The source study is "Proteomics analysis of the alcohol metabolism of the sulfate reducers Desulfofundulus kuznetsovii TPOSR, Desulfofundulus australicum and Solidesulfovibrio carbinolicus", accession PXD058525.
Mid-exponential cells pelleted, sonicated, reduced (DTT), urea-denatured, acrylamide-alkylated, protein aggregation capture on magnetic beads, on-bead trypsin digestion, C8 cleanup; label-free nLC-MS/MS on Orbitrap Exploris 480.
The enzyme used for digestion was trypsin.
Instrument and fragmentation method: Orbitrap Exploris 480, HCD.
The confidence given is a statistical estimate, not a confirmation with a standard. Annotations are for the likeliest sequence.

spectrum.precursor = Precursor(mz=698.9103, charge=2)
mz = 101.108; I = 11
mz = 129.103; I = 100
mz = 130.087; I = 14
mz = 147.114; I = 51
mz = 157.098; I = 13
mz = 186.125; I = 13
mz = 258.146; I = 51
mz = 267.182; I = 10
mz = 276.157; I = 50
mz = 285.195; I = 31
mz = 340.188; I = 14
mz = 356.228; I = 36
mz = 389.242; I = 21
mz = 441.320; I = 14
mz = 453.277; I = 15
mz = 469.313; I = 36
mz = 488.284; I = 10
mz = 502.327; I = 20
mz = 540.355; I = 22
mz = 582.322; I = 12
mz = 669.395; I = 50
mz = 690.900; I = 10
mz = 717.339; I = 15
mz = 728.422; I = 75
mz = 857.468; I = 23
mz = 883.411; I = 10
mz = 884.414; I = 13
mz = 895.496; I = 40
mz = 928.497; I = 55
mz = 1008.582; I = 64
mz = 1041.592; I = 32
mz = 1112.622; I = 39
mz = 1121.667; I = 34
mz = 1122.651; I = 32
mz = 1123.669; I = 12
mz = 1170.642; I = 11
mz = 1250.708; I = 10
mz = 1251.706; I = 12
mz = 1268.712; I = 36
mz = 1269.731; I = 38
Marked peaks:
y1	147.114
y2	276.157
y3	389.242
y4	502.327
y6	728.422
y7	857.468
y8	928.497
y9	1041.592
y10	1112.622
y12	1268.712
b2	186.125
b3	285.195
b4	356.228
b5	469.313
b6	540.355
b7	669.395
b9	895.496
b10	1008.582
b11	1121.667
b12	1250.708
y1-H2O	129.103
y1-NH3	130.087
y2-H2O	258.146
y12-NH3	1251.706
b3-H2O	267.182
a1	101.108
a5	441.320
int. GV	157.098
int. PEL	340.188
int. PELI	453.277
Match: KGVALAEPELIEK
Confidence: near certain, 99%
Lower-ranked matches: none found
Mods: none; Precursor error: +6.2 ppm; Share of listed intensity explained: 86%; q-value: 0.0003; Source protein: Adenylyl-sulfate reductase subunit alpha (aprA, A0A4P6HRV0); Position in protein: 11-23; Order not shown by the fragments: P8-E9